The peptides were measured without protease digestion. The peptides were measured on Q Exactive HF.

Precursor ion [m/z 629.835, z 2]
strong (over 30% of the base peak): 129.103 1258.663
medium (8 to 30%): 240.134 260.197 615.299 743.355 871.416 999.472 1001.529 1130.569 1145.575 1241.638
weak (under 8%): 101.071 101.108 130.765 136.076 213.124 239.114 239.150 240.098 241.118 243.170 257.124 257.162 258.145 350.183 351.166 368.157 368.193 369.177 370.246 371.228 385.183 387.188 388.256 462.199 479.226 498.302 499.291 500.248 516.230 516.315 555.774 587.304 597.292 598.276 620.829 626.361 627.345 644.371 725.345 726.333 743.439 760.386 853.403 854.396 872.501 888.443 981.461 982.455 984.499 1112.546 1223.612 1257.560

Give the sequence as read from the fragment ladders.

The neutral mass calculated from the precursor m/z 629.835 and charge 2+ is 1257.655 Da.

Series: y; read from: C-terminus; start: water plus a proton (19.018):
y2 260.197: +241.179 = a gap that fits K + L/I (order open)
y3 388.256: +128.059 = Q
y4 516.315: +128.059 = Q
y5 644.371: +128.056 = Q
y6 743.439: +99.068 = V
y8 1001.529: +258.090 = a mass that would fit E + E
y9 1130.569: +129.040 = E
Going from the last y ion to the whole peptide (MH+): 128.09 = K

Stepping through the b ions from the N-terminus, beginning from a proton (1.007):
b2 258.145: +257.138 = a gap that fits E + K, or R + T (order open)
b3 387.188: +129.043 = E
b4 516.230: +129.042 = E
b5 615.299: +99.069 = V
b6 743.355: +128.056 = Q
b7 871.416: +128.061 = Q
b8 999.472: +128.056 = Q
Interval from the last b ion to the full peptide (MH+ less H2O): 241.18 = a gap that fits K + L/I (order open)

Partial sequence: KEEEVQQQ[gap 241.179].

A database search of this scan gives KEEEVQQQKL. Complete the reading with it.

241.179 = KL (calculated 241.179)
Peptide mass: 1257.656 Da (calculated).

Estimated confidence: very high, 99%
Fragment ions: 101.071 -> imm(Q), 101.108 -> a1, 240.134 -> b2-18, 241.118 -> b2-17, 243.170 -> y2-17, 257.124 -> int(QQ), 257.162 -> int(QK), 258.145 -> b2, 260.197 -> y2, 369.177 -> b3-18, 370.246 -> y3-18, 371.228 -> y3-17, 385.183 -> int(QQQ), 387.188 -> b3, 388.256 -> y3, 498.302 -> y4-18, 499.291 -> y4-17, 516.230 -> b4, 516.315 -> y4, 555.774 -> b9-17^2, 587.304 -> a5, 597.292 -> b5-18, 598.276 -> b5-17, 615.299 -> b5, 620.829 -> precursor-18^2, 627.345 -> y5-17, 644.371 -> y5, 725.345 -> b6-18, 726.333 -> b6-17, 743.355 -> b6, 743.439 -> y6, 853.403 -> b7-18, 854.396 -> b7-17, 871.416 -> b7, 981.461 -> b8-18, 982.455 -> b8-17, 984.499 -> y8-17, 999.472 -> b8, 1001.529 -> y8, 1130.569 -> y9, 1258.663 -> precursor